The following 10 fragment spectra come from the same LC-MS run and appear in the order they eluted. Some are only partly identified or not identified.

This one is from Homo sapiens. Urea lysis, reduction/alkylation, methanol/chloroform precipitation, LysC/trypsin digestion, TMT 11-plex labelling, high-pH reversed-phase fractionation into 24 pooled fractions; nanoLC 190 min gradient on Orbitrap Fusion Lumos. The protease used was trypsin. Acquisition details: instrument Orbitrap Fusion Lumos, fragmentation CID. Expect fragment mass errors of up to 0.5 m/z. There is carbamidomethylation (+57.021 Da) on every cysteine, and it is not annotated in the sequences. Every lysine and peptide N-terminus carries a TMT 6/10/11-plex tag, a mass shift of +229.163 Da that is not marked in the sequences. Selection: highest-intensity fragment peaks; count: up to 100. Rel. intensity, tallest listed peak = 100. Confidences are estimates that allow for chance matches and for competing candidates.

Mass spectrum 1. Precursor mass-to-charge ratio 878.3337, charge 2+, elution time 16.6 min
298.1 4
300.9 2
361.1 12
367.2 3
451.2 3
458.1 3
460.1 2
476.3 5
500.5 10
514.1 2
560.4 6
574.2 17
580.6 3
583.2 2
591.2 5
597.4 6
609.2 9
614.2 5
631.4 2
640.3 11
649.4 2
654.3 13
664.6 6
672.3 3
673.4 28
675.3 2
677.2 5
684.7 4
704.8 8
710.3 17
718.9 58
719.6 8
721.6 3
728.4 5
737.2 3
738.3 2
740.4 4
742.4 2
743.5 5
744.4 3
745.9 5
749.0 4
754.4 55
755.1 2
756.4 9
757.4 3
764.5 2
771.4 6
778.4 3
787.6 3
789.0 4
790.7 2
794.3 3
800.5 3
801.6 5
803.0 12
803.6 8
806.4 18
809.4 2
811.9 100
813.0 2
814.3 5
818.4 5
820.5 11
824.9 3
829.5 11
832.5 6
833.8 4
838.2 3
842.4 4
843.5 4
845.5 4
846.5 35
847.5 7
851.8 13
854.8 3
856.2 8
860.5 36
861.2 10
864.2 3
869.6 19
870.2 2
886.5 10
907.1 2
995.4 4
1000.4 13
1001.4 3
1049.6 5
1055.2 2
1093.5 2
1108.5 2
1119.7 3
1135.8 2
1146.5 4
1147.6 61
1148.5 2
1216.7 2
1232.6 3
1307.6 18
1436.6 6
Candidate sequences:
#1 HDDSSDNFCEADD	secure, 99%
Matched intensity: 46%; Protein match: ERO1-like protein alpha (ERO1A, Q96HE7); Neutral mass: 1754.653 Da
Peaks accounted for:
597.4: b3
609.2: y5
654.3: b9²⁺
718.9: b10²⁺
743.5: a5
754.4: b11²⁺
756.4: y6
757.4: y6 isotope
771.4: b5
803.0: b12-H2O²⁺
811.9: b12²⁺
869.6: precursor-H2O²⁺
886.5: b6
1000.4: b7
1001.4: b7 isotope
1147.6: b8
1148.5: b8 isotope
1307.6: b9
1436.6: b10

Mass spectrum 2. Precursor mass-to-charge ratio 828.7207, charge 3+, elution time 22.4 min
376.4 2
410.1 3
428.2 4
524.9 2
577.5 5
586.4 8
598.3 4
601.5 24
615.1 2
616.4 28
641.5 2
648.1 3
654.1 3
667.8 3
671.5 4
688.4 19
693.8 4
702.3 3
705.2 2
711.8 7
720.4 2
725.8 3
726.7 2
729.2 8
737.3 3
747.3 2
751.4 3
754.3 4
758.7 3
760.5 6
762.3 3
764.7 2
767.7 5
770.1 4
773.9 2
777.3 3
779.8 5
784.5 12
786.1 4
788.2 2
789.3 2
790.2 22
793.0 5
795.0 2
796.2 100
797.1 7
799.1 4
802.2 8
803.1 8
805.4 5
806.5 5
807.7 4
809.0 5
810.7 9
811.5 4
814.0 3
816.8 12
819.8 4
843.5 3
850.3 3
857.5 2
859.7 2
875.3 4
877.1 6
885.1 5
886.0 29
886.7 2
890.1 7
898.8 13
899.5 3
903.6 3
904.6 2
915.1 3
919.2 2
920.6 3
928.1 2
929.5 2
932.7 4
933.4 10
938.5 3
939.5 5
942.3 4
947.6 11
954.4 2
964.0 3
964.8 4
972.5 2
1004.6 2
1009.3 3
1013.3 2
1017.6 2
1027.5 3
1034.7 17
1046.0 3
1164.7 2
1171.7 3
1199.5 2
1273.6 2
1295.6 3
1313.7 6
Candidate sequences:
#1 TESS[Phospho]PSEASQHSMQSPQK	probable, 90%
#2 TES[Phospho]SPSEASQHSMQSPQK	outside chance, 5%
Matched intensity: 47%; Protein match: Sex comb on midleg-like protein 2 (SCML2, Q9UQR0); Neutral mass: 2483.140 Da
Peaks accounted for for the first candidate:
376.4: y1
601.5: y3
616.4: b4-H3PO4
671.5: y4-NH3
688.4: y4
786.1: b13-H3PO4²⁺
796.2: precursor-H3PO4³⁺
816.8: y5
886.0: y14²⁺
898.8: b14²⁺
933.4: b15-H2O²⁺
947.6: y6
1017.6: y7-NH3
1027.5: b7
1034.7: y7
1171.7: y8
1295.6: b10-H2O
1313.7: b10

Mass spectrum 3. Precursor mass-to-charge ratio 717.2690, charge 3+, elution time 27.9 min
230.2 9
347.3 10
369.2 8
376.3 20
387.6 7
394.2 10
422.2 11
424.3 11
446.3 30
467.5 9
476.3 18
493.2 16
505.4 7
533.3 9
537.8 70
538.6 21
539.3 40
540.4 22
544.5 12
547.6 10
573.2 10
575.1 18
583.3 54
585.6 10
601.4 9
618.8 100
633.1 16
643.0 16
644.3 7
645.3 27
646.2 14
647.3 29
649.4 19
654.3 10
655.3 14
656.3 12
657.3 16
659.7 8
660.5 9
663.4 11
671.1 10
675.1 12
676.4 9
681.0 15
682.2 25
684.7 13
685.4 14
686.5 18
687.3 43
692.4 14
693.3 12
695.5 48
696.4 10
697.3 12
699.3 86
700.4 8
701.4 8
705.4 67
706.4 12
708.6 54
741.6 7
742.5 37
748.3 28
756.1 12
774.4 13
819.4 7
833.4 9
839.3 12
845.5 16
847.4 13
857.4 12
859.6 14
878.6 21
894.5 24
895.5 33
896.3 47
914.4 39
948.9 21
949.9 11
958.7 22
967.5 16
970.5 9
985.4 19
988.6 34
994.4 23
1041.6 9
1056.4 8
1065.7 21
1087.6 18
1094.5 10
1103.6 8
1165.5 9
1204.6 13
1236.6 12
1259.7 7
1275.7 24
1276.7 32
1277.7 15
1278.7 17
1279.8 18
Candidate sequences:
#1 MDPNCSCAAGDSCTCAGS	secure, 99%
Matched intensity: 21%; Protein match: Metallothionein-2 (MT2A, P02795); Neutral mass: 2148.785 Da
Peaks accounted for:
394.2: y4
476.3: b2
618.8: b9²⁺
647.3: b10²⁺
655.3: y6
687.3: b4
742.5: y7
748.3: b12²⁺
847.4: b5
857.4: y8
914.4: y9
985.4: y10
994.4: b16²⁺
1056.4: y11
1094.5: b7
1165.5: b8
1236.6: b9

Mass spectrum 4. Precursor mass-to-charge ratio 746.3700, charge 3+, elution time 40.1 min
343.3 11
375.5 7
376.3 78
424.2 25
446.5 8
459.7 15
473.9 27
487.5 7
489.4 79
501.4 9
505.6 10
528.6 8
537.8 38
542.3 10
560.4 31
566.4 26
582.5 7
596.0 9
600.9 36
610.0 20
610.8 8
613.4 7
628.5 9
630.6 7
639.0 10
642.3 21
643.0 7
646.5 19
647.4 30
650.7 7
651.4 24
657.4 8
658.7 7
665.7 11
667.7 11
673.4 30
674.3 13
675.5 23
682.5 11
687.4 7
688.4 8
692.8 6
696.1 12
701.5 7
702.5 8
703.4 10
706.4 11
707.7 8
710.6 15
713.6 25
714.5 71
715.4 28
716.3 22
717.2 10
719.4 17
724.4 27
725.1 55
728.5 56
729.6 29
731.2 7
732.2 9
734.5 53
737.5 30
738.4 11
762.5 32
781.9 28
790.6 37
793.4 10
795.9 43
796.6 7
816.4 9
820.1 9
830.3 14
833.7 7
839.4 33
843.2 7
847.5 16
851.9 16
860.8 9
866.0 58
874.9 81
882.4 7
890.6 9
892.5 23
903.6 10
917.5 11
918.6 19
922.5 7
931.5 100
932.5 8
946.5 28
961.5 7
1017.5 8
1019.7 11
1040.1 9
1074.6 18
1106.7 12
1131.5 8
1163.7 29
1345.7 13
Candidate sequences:
#1 SHM[Oxidation]MDVQGSTQDS[Formyl]AIK	uncertain, 45%
#2 SHMM[Oxidation]DVQGSTQDS[Formyl]AIK	outside chance, 25%
#3 SHM[Oxidation]MDVQGST[Formyl]QDSAIK	outside chance, 20%
#4 another sequence or form	outside chance, 10%
Protein match: Protein disulfide-isomerase A4 (PDIA4, P13667); Neutral mass: 2236.088 Da
Peaks accounted for for the first candidate:
376.3: y1
424.2: b5²⁺
473.9: b6²⁺
489.4: y2
537.8: b7²⁺
560.4: y3
566.4: b8²⁺
582.5: y9²⁺
600.9: b9-H2O²⁺
610.0: b9²⁺
646.5: y10²⁺
657.4: y4-H2O
675.5: y4
696.1: y11²⁺
724.4: b11²⁺
781.9: b12²⁺
790.6: y5
839.4: b13²⁺
847.5: b5
866.0: b14-H2O²⁺
874.9: b14²⁺
892.5: y14²⁺
918.6: y6
922.5: b15-H2O²⁺
931.5: b15²⁺
946.5: b6
1019.7: y7
1074.6: b7
1106.7: y8
1131.5: b8
1163.7: y9

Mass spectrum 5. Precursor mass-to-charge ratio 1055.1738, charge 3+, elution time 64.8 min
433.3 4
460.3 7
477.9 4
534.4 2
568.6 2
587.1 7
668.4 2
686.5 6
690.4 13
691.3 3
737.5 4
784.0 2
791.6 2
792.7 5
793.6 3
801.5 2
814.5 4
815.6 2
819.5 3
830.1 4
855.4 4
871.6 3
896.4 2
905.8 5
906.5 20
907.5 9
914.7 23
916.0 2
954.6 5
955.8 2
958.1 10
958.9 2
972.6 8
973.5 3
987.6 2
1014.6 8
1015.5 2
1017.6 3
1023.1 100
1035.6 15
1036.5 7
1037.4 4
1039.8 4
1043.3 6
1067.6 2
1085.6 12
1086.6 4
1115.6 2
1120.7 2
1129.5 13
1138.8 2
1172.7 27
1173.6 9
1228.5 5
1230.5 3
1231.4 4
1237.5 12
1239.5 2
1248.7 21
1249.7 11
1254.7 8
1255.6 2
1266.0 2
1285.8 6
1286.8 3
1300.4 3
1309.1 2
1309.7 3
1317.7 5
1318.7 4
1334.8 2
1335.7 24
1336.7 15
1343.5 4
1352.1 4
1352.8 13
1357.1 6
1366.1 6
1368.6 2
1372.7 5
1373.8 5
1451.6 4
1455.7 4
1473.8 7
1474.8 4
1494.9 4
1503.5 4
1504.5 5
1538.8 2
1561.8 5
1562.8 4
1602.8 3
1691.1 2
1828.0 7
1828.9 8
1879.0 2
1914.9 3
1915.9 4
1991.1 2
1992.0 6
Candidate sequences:
#1 TEPEQGTLYSPEQ[Deamidated]TSLHESEGSLGNSR	probable, 85%
#2 another sequence or form	outside chance, 15%
Matched intensity: 57%; Protein match: Plakophilin-4 (PKP4, Q99569); Neutral mass: 3162.500 Da
Peaks accounted for:
433.3: y4
460.3: b2
686.5: b4
690.4: y7
691.3: y7 isotope
737.5: y14²⁺
801.5: y8-H2O
814.5: b5
815.6: b5 isotope
819.5: y8
871.6: b6
906.5: y9
907.5: y9 isotope
914.7: y17²⁺
954.6: b7-H2O
972.6: b7
973.5: b7 isotope
987.6: b16-H2O²⁺
1017.6: y10-H2O
1035.6: y10
1036.5: y10 isotope
1085.6: b8
1086.6: b8 isotope
1129.5: b18²⁺
1172.7: y11
1173.6: y11 isotope
1237.5: b20²⁺
1248.7: b9
1249.7: b9 isotope
1285.8: y12
1286.8: y12 isotope
1309.7: b22²⁺
1317.7: b10-H2O
1335.7: b10
1336.7: b10 isotope
1352.8: y25²⁺
1366.1: b23²⁺
1372.7: y13
1373.8: y13 isotope
1455.7: y14-H2O
1473.8: y14
1474.8: y14 isotope
1561.8: b12
1562.8: b12 isotope
1602.8: y15
1879.0: b15
1915.9: y18
1992.0: b16

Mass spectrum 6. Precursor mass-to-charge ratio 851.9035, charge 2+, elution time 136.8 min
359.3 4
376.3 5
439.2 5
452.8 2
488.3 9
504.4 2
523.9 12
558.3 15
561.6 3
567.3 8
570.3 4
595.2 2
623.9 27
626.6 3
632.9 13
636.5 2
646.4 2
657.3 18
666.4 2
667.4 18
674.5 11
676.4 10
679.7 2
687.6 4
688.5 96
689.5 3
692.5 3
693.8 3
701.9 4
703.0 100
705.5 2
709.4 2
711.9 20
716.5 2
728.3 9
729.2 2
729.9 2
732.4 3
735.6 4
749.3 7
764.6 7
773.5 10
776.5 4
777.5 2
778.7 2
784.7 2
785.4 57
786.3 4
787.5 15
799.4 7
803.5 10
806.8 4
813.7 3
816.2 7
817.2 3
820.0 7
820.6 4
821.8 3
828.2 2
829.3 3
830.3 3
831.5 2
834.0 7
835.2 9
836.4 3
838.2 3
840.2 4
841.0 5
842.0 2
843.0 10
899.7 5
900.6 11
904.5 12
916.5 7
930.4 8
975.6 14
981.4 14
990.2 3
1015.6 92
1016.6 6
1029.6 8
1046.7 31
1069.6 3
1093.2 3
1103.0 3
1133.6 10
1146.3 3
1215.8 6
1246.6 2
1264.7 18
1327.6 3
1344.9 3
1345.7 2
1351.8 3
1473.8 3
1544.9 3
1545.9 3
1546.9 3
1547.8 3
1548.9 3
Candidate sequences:
#1 QSTQVMAASMSAFD	probable, 90%
Matched intensity: 20%; Protein match: Protein TFG (TFG, Q92734); Neutral mass: 1701.792 Da
Peaks accounted for:
439.2: y4
570.3: y5
646.4: a4
657.3: y6
674.5: b4
728.3: y7
729.2: y7 isotope
773.5: b5
799.4: y8
843.0: precursor-H2O²⁺
904.5: b6
930.4: y9
975.6: b7
1029.6: b8-NH3 or y10
1046.7: b8
1133.6: b9
1246.6: b10-H2O
1264.7: b10
1327.6: y13-H2O
1351.8: b11

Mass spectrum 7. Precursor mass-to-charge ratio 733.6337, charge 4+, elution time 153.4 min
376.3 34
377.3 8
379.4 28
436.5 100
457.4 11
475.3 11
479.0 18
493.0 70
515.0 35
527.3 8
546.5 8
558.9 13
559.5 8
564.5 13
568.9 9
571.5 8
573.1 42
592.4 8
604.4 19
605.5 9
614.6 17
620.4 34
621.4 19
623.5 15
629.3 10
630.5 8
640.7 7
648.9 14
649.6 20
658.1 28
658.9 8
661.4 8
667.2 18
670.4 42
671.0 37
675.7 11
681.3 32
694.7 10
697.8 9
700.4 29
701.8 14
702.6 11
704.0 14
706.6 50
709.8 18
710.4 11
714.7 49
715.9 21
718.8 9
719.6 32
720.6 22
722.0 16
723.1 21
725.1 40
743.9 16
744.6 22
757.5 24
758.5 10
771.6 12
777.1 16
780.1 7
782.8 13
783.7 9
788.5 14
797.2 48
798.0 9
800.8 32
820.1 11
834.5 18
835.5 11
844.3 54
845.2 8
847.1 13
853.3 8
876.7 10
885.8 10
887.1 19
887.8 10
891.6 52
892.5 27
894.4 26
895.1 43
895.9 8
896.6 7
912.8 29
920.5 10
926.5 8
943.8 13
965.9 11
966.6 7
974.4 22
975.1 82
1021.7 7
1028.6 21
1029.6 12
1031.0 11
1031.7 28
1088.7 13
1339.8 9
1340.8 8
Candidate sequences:
#1 NLYHNLCTSLFPTIHGN[Deamidated]DEVK	probable, 95%
Matched intensity: 44%; Protein match: DNA replication licensing factor MCM6 (MCM6, Q14566); Neutral mass: 2930.506 Da
Peaks accounted for:
376.3: y1
377.3: y1 isotope
379.4: b4²⁺
436.5: b5²⁺
457.4: b2
475.3: y2
493.0: b6²⁺
515.0: y7²⁺
573.1: b7²⁺
592.4: a3
604.4: y3
605.5: y3 isotope
620.4: b3
623.5: b8²⁺
670.4: y10²⁺
681.3: b15³⁺
719.6: y4
743.9: y11²⁺
757.5: b4
758.5: b4 isotope
797.2: b11²⁺
800.8: y12²⁺
834.5: y5
835.5: y5 isotope
844.3: y13²⁺
891.6: y6
892.5: y6 isotope
966.6: b6-H2O
1028.6: y7
1029.6: y7 isotope
1031.0: y16²⁺
1339.8: y10
1340.8: y10 isotope

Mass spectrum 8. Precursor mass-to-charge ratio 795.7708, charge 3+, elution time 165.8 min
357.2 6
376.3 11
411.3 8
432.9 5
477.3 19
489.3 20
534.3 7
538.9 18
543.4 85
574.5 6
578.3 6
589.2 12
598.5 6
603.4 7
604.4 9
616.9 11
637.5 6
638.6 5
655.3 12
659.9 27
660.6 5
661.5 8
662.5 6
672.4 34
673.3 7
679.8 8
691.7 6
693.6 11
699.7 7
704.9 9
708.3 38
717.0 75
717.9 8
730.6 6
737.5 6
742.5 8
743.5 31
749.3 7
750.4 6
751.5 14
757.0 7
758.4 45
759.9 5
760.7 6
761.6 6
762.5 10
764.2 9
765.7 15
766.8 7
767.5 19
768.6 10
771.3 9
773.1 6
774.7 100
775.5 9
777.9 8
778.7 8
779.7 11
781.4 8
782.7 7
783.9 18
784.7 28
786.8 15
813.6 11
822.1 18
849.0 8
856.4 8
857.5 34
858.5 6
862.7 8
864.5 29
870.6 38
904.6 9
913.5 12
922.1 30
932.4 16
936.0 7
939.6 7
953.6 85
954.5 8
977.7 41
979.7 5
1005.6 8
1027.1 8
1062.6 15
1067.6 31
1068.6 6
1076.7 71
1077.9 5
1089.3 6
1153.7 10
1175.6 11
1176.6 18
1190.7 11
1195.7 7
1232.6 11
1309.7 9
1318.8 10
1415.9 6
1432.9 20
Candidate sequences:
#1 TYQELLVNQNPIAQ[Deamidated]PLASR	secure, 99%
Matched intensity: 49%; Protein match: H/ACA ribonucleoprotein complex subunit 2 (NHP2, Q9NX24); Neutral mass: 2384.291 Da
Peaks accounted for:
477.3: y9²⁺
534.3: y10²⁺
543.4: y5
598.5: y11²⁺
604.4: b3-H2O
659.9: b9²⁺
672.4: y6
673.3: y6 isotope
704.9: y13²⁺
717.0: b10²⁺
743.5: y7
751.5: b4
761.6: y14²⁺
765.7: b11²⁺
822.1: b12²⁺
856.4: y8
857.5: b13²⁺
864.5: b5
922.1: b14²⁺
953.6: y9
954.5: y9 isotope
977.7: b6
1027.1: b16²⁺
1062.6: b17²⁺
1067.6: y10
1068.6: y10 isotope
1076.7: b7
1077.9: b7 isotope
1190.7: b8
1195.7: y11
1309.7: y12
1318.8: b9
1432.9: b10

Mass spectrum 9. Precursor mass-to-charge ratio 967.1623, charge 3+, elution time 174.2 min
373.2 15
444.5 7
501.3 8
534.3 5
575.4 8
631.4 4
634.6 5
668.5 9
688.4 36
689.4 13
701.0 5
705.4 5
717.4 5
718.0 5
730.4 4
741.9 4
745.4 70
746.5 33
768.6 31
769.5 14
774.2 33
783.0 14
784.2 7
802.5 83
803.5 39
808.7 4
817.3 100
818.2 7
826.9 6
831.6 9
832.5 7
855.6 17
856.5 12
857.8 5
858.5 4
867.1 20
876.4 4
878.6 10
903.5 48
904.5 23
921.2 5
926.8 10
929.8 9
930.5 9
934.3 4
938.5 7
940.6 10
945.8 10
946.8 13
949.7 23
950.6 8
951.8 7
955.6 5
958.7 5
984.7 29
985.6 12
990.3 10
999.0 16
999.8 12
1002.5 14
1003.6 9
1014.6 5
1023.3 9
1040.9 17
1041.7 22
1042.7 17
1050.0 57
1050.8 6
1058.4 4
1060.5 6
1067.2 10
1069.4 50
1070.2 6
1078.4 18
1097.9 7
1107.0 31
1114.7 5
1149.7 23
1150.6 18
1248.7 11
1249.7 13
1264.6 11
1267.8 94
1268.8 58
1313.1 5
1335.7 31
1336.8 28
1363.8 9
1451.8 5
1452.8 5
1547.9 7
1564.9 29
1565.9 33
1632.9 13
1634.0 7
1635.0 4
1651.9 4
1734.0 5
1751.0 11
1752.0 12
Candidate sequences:
#1 LTGPGLSEGPEPSISVM[Oxidation]VTGGPW[Dioxidation]PTR	probable, 85%
#2 another sequence or form	outside chance, 15%
Matched intensity: 83%; Protein match: Marginal zone B- and B1-cell-specific protein (MZB1, Q8WU39); Neutral mass: 2898.465 Da
Peaks accounted for:
373.2: y3
444.5: b2
501.3: b3
575.4: y10²⁺
668.5: y12²⁺
688.4: y5
689.4: y5 isotope
745.4: y6
746.5: y6 isotope
768.6: b6 or y14²⁺
774.2: b14-H2O²⁺
783.0: b14²⁺
802.5: y7
803.5: y7 isotope
817.3: y15²⁺
855.6: b7
856.5: b7 isotope
867.1: b16-H2O²⁺
903.5: y8
904.5: y8 isotope
921.2: y17-H2O²⁺
929.8: y17²⁺
940.6: b17-H2O²⁺
949.7: b17²⁺ or y18-H2O²⁺
958.7: y18²⁺
984.7: b8
985.6: b8 isotope
990.3: b18-H2O²⁺
999.0: b18²⁺
1002.5: y9
1003.6: y9 isotope
1023.3: y19²⁺
1040.9: b19-H2O²⁺
1041.7: b9
1042.7: b9 isotope
1050.0: b19²⁺
1069.4: b20-H2O²⁺
1078.4: b20²⁺
1107.0: b21²⁺
1149.7: y10
1150.6: y10 isotope
1248.7: y11
1249.7: b11-H2O
1264.6: b23²⁺
1267.8: b11
1268.8: b11 isotope
1335.7: y12
1336.8: y12 isotope
1451.8: b13
1452.8: b13 isotope
1564.9: b14
1565.9: b14 isotope
1632.9: y15
1651.9: b15
1751.0: b16
1752.0: b16 isotope

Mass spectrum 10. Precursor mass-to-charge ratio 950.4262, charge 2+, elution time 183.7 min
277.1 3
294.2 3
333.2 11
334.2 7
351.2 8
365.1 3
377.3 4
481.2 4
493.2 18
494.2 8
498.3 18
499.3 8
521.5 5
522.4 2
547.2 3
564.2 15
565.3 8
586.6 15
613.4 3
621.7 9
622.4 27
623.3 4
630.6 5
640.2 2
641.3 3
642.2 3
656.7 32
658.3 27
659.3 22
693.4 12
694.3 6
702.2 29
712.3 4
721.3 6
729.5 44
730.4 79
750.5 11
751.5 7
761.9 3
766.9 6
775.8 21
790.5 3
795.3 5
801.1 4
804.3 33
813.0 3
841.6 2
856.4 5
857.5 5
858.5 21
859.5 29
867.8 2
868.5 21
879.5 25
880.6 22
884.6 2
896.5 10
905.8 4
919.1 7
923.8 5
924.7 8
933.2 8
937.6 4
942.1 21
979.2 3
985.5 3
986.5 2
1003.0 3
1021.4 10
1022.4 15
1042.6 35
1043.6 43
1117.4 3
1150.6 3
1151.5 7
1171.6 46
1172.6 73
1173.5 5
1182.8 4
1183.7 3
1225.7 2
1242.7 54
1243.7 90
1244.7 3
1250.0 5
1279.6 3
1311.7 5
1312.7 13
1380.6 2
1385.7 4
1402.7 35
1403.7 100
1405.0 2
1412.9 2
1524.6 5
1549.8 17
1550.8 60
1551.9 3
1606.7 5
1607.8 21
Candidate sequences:
#1 FGSTQEYEACFGQF	secure, 99%
Matched intensity: 32%; Protein match: Multifunctional protein CAD (CAD, P27708); Neutral mass: 1898.838 Da
Peaks accounted for:
277.1: y2-NH3
294.2: y2
333.2: y3-H2O
351.2: y3
377.3: b1
493.2: a3
498.3: y4
499.3: y4 isotope
521.5: b3
522.4: b3 isotope
622.4: b4
623.3: b4 isotope
641.3: y5-NH3
658.3: y5
712.3: y6-NH3
729.5: y6
750.5: b5
751.5: b5 isotope
858.5: y7
879.5: b6
1021.4: y8
1042.6: b7
1150.6: y9
1171.6: b8
1225.7: b9-NH3
1242.7: b9
1385.7: b10-NH3
1402.7: b10
1549.8: b11
1606.7: b12